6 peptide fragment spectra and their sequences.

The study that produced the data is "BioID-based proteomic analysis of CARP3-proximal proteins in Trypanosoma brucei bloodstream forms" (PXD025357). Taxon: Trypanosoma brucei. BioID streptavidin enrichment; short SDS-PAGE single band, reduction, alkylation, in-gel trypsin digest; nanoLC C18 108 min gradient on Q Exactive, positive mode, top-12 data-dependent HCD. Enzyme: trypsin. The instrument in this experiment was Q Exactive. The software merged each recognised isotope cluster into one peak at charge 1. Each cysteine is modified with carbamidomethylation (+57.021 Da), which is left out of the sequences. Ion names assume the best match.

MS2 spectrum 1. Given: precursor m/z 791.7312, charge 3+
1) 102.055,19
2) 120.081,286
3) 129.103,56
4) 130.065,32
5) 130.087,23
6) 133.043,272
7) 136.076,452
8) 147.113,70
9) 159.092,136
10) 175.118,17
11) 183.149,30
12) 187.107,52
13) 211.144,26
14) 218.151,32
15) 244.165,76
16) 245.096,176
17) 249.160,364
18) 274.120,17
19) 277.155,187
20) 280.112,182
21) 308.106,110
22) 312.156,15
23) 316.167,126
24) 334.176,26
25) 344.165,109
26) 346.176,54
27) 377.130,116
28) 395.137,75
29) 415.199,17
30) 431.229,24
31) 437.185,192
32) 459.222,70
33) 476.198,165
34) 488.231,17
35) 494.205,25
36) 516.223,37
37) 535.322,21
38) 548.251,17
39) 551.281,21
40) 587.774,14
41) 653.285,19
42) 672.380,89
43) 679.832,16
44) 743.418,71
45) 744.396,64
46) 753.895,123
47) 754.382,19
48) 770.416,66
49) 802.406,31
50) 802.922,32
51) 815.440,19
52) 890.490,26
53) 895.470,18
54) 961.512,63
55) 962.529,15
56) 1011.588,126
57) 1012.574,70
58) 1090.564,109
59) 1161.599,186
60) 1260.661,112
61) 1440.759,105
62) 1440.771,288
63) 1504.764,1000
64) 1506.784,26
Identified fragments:
147.113	y1
218.151	y2
535.322	y5
672.380	y6
743.418	y7
890.490	y8
961.512	y9
1090.564	y10
1161.599	y11
1260.661	y12
1504.764	y14
802.406	y15++
895.470	y17++
277.155	b2
437.185	b3
129.103	y1-H2O
130.087	y1-NH3
1440.759	y14-CH4SO
770.416	y15-CH4SO++
653.285	b5-H2O
249.160	a2
187.107	int SV
245.096	int PM[+15.9949]
274.120	int LC
280.112	int CF-CO
308.106	int CF
316.167	int FSV-H2O
334.176	int FSV
344.165	int VPM[+15.9949]
377.130	int CFS-H2O
395.137	int CFS
415.199	int PM[+15.9949]VA
494.205	int CFSV
102.055	imm(E)
120.081	imm(F)
133.043	imm(C(cam))
136.076	imm(Y)
Top hit: YLCFSVVPM[+15.9949]VAEAFAHGFLAK
Estimated probability: 99%
Backbone bonds with an ion: 15 of 20; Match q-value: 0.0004

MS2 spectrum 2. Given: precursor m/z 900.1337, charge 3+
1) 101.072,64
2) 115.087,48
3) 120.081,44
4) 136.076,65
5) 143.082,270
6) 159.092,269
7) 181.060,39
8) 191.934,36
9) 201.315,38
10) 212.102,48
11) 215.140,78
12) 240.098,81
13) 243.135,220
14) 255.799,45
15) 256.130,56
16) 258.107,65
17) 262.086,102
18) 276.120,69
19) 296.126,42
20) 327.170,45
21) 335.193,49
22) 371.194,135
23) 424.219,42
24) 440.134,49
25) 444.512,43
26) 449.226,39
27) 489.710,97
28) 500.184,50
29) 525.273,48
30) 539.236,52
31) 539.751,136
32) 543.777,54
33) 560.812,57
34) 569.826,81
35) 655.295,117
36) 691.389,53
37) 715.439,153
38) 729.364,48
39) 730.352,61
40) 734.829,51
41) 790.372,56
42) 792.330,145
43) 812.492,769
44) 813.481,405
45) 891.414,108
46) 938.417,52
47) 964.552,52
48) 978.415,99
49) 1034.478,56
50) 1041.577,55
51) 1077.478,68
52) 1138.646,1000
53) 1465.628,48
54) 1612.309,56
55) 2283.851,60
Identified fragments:
335.193	y3
715.439	y7
812.492	y8
1041.577	y11
1138.646	y12
569.826	y12++
262.086	b2
792.330	b7
978.415	b8
1077.478	b9
159.092	y3-H2O++
560.812	y12-H2O++
212.102	int PN
215.140	int IT
240.098	int EQ-H2O
243.135	int LE
256.130	int PGT
258.107	int EQ
371.194	int LEQ
424.219	int PGTAP
101.072	imm(Q)
120.081	imm(F)
Top hit: NM[+15.9949]APNTFWVLEQLPGTAPPLGITSK
Estimated probability: 90%
Backbone bonds with an ion: 9 of 24; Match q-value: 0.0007

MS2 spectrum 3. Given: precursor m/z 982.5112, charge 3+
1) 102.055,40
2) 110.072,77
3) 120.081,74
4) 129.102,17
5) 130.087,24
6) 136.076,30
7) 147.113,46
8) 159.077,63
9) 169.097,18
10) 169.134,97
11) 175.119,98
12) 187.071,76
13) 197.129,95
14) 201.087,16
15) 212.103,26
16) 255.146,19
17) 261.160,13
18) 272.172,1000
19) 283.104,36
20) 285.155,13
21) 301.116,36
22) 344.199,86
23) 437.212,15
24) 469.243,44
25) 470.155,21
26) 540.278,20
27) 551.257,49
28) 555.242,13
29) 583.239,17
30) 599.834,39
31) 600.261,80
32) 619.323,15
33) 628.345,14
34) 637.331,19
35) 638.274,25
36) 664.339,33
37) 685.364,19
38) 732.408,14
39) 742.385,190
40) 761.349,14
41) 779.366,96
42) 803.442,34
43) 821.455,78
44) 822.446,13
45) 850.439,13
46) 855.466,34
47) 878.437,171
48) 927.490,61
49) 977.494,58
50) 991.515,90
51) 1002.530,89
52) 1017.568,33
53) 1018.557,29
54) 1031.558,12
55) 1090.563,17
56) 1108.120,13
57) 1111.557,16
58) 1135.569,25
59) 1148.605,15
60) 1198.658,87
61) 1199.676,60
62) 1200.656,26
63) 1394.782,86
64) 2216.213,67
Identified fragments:
175.119	y1
272.172	y2
628.345	y6
685.364	y7
742.385	y8
855.466	y9
1002.530	y10
1198.658	y12
599.834	y12++
1394.782	y14
1108.120	y22++
187.071	b2
600.261	b6
255.146	y2-NH3
540.278	y5-NH3
470.155	b5-NH3
583.239	b6-NH3
159.077	a2
169.097	int AP
169.134	int PV-CO
197.129	int PV
201.087	int AE
261.160	int FI
283.104	int EGN-H2O
285.155	int GNL
301.116	int EGN
344.199	int PVF
637.331	int PLTSHT
102.055	imm(E)
110.072	imm(H)
120.081	imm(F)
Top hit: DAEGNLMPLTSHTLAPVPVFIGGAGLDPR
Estimated probability: 90%
Backbone bonds with an ion: 12 of 28; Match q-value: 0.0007

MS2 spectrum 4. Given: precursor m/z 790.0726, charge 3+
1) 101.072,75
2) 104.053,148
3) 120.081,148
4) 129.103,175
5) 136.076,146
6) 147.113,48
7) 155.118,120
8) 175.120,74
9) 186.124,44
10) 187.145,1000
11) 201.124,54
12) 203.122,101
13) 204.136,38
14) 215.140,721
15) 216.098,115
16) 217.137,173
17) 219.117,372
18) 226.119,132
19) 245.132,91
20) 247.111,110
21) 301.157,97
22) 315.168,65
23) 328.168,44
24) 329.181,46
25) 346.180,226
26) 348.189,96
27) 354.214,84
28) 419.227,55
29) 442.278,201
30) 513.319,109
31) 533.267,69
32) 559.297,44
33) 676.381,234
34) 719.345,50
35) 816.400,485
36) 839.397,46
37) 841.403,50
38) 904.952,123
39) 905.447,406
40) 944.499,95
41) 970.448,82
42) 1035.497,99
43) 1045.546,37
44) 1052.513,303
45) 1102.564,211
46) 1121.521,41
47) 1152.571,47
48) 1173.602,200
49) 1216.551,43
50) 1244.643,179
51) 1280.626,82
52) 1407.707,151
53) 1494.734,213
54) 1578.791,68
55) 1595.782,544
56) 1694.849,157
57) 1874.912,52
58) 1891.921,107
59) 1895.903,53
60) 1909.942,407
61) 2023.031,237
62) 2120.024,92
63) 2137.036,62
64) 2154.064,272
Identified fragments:
147.113	y1
204.136	y2
348.189	y4
419.227	y5
533.267	y6
719.345	y7
816.400	y8
944.499	y9
1045.546	y10
1102.564	y11
1173.602	y12
1244.643	y13
1407.707	y14
1494.734	y15
1595.782	y16
1694.849	y17
904.952	y18++
1909.942	y19
2023.031	y20
2154.064	y21
215.140	b2
346.180	b3
129.103	y1-H2O
186.124	y2-H2O
1891.921	y19-H2O
2137.036	y21-NH3
328.168	b3-H2O
187.145	a2
201.124	int VT
216.098	int TN
217.137	int LM-CO
245.132	int LM
315.168	int TNV
329.181	int LTN
104.053	imm(M)
136.076	imm(Y)
Top hit: TLMLTNVTSYAAGTKPWNAGSGK
Estimated probability: 99%
Backbone bonds with an ion: 20 of 22; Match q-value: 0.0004

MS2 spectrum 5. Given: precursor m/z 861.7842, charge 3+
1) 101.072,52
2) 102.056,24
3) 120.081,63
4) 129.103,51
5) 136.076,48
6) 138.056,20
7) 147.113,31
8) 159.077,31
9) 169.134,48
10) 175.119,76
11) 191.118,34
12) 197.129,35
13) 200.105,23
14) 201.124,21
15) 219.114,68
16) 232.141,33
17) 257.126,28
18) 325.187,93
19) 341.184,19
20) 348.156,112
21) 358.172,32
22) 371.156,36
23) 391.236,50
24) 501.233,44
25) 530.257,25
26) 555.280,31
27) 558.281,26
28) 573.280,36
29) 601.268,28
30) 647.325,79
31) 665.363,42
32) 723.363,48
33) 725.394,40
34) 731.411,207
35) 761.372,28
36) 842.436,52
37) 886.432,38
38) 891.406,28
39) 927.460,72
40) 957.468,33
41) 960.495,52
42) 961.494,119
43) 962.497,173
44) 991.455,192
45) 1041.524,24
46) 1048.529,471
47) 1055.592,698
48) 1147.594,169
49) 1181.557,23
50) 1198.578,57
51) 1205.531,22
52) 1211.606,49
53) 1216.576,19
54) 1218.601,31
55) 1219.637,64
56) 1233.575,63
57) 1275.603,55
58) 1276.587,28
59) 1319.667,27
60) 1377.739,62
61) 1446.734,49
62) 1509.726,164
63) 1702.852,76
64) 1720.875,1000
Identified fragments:
147.113	y1
391.236	y3
731.411	y7
1055.592	y10
159.077	b2
501.233	b5
886.432	b8
957.468	b9
1216.576	b12
129.103	y1-H2O
842.436	y8-NH3
1198.578	b12-H2O
257.126	int GAQ
325.187	int PVQ
341.184	int PAAT
358.172	int TGAQ
101.072	imm(Q)
102.056	imm(E)
120.081	imm(F)
Top hit: ASENVKEQATTGAQIPVQPAATPFK
Estimated probability: 90%
Backbone bonds with an ion: 9 of 24; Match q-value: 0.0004

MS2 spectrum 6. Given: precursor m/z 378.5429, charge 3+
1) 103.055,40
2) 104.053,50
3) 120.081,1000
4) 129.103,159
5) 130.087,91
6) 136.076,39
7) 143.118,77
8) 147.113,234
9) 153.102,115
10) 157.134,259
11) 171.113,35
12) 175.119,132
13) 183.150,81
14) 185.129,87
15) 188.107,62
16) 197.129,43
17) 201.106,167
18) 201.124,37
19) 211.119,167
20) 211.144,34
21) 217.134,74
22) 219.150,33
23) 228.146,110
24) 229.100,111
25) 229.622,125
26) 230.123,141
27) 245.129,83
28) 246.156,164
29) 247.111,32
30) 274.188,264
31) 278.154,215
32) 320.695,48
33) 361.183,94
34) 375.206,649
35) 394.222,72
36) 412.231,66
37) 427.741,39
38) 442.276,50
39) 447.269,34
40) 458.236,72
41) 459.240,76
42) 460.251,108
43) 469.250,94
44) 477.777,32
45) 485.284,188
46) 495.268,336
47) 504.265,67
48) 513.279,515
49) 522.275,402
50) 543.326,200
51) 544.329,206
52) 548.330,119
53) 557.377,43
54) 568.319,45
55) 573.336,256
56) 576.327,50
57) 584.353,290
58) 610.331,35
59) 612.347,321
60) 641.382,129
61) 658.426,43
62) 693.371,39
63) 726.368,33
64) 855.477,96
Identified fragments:
147.113	y1
278.154	y2
375.206	y3
188.107	y3++
522.275	y4
228.146	b2
412.231	b4
513.279	b5
612.347	b6
129.103	y1-H2O
130.087	y1-NH3
504.265	y4-H2O
211.119	b2-NH3
394.222	b4-H2O
495.268	b5-H2O
485.284	a5
584.353	a6
201.106	int PM-CO
201.124	int TV
217.134	int FP-CO
229.100	int PM
245.129	int FP
104.053	imm(M)
120.081	imm(F)
Top hit: ARPSTVFPMK
Estimated probability: 99%
Backbone bonds with an ion: 7 of 9; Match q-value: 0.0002